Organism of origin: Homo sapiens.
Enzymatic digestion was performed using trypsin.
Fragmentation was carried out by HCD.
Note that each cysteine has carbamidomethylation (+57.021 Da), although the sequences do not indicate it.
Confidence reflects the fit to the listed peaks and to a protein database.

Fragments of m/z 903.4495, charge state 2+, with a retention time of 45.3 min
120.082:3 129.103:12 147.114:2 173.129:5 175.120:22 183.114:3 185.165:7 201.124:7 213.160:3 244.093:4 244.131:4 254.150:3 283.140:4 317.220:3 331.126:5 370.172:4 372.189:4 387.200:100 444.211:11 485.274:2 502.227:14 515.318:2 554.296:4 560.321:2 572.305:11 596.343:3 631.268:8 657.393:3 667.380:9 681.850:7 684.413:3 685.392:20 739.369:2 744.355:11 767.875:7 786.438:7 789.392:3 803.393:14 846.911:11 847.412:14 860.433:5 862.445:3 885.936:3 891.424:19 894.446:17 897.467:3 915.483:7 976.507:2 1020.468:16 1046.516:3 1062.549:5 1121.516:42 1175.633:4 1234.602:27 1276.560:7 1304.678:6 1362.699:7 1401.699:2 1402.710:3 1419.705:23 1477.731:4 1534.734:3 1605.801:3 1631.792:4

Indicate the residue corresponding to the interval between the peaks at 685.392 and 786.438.
The spacing of 101.046 matches threonine (T), whose residue mass is 101.048.

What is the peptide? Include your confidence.
LSAGDKLTEFLQ(deam)DPDR
Match probability: 99%
Competing matches: -

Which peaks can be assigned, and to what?
| m/z | ion |
|---|---|
| 120.08 | F immonium |
| 173.13 | a2 |
| 175.12 | y1 |
| 183.11 | b2-H2O |
| 201.12 | b2 |
| 244.09 | internal-AGD |
| 244.13 | internal-DK |
| 254.15 | b3-H2O |
| 331.13 | internal-SAGD |
| 370.17 | y3-NH3 |
| 372.19 | internal-AGDK |
| 387.20 | y3 |
| 444.21 | b5 |
| 502.23 | y4 |
| 554.30 | b6-H2O |
| 572.31 | b6 |
| 631.27 | y5 |
| 657.39 | a7 |
| 667.38 | b7-H2O |
| 681.85 | y11²⁺ |
| 685.39 | b7 |
| 739.37 | y12²⁺ |
| 744.36 | y6 |
| 767.88 | y13²⁺ |
| 786.44 | b8 |
| 803.39 | y14²⁺ |
| 846.91 | y15²⁺ |
| 847.41 | y15²⁺+i |
| 891.42 | y7 |
| 894.45 | prec-H2O²⁺ |
| 897.47 | b9-H2O |
| 915.48 | b9 |
| 1020.47 | y8 |
| 1062.55 | b10 |
| 1121.52 | y9 |
| 1175.63 | b11 |
| 1234.60 | y10 |
| 1304.68 | b12 |
| 1362.70 | y11 |
| 1401.70 | b13-H2O |
| 1402.71 | b13-H2O+i |
| 1419.71 | b13 |
| 1477.73 | y12 |
| 1534.73 | y13 |
| 1631.79 | b15 |

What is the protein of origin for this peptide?
Galactosylceramide sulfotransferase (GAL3ST1, Q99999), residues 187 to 202.

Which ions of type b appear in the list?
b2, b5, b6, b7, b8, b9, b10, b11, b12, b13 and b15.

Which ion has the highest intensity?
m/z 387.200 is due to y3, that is, the last 3 residues (PDR), charge 1+.